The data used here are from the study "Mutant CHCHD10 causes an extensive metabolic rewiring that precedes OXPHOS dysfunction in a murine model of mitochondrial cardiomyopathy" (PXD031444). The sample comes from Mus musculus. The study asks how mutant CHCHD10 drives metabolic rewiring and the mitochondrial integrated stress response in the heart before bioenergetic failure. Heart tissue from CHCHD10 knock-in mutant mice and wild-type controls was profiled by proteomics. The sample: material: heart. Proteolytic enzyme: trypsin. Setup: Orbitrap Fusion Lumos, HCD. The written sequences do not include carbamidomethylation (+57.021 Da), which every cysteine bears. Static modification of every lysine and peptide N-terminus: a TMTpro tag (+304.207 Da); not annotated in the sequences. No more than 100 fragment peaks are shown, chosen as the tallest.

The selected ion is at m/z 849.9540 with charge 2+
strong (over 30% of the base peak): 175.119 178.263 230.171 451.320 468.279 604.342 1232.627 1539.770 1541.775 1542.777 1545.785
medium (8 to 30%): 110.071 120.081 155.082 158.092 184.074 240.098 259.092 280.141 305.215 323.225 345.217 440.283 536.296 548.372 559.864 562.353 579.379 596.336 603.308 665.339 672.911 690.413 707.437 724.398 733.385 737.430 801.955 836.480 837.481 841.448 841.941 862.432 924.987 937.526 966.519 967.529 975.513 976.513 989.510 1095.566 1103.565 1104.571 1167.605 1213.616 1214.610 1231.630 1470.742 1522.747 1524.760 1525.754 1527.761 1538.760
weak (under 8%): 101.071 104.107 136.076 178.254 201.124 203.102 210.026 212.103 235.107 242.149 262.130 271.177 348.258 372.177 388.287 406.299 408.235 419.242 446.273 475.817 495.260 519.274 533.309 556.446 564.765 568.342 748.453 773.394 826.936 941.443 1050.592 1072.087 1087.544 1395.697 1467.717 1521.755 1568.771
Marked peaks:
imm. Q 101.071
imm. Y 136.076
y1-NH3 158.092
y1 175.119
y2-NH3 271.177
whole tag 305.215
LEE internal 372.177
a1 440.283
y4 446.273
b1 468.279
y5 533.309
a2 568.342
b2 596.336
y6 604.342
b3 724.398
y7 733.385
b4 837.481
precursor-NH3^2+ 841.448
y8 862.432
b5 966.519
y9 975.513
y9 iso1 976.513
b6 1095.566
y10 1103.565
y11-H2O 1213.616
y11-NH3 1214.610
y11 1231.630
Proposed sequence: YQQLEEASASLR, probability 0.99
Molecular formula: C67[13C]7H120N18[15N]2O25
Calculated monoisotopic mass: 1697.8909 Da
Precursor mass error: +1.5 ppm
Intensity explained: 26%
Cleavages seen: 9 of 11
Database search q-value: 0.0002